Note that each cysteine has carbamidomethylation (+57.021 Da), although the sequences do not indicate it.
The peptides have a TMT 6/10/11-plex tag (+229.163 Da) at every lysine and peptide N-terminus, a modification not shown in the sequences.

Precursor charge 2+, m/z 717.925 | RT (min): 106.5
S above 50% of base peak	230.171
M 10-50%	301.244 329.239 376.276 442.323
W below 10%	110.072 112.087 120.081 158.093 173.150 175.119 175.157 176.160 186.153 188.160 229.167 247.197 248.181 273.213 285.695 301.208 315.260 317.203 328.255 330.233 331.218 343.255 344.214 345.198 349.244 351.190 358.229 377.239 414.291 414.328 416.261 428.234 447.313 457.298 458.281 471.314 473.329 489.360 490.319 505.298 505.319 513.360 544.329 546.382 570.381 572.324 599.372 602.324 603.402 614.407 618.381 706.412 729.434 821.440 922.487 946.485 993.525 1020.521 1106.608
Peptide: VLATDCGIK
Estimated confidence: secure
Mods: only the fixed ones
Formula: C57[13C]8H113N13[15N]2O18S
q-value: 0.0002
Order not fixed by the main ion series: none
Labelled peaks: whole tag at 230.171, a_1 at 301.244, b_1 at 329.239, y_4-NH3++ at 345.198, y_1 at 376.276, a_2 at 414.328, b_2 at 442.323, y_2 at 489.360, b_3 at 513.360, y_3 at 546.382, b_4 at 614.407, y_4 at 706.412, b_5 at 729.434, y_5 at 821.440, y_6 at 922.487, b_7 at 946.485, y_7 at 993.525, y_8 at 1106.608
Likely co-fragmented peptide: FQISEGEVAAR, charge 2, m/z 718.39; its peaks: y_1 at 175.119, y_4 at 416.261, b_2 at 505.298, y_6 at 602.324, b_3 at 618.381, b_7 at 1020.521

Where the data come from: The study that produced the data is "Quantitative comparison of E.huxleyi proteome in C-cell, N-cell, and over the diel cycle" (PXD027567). Derived from Emiliania huxleyi. Quantitative TMT proteomics of whole-cell Emiliania huxleyi proteome over a 24 hour light/dark cycle, and comparing calcifying C-cells with non-calcifying N-cells. The design samples time points across the diel cycle. Enzyme used for proteolysis: trypsin. MS instrument: Q Exactive HF | fragmentation: HCD.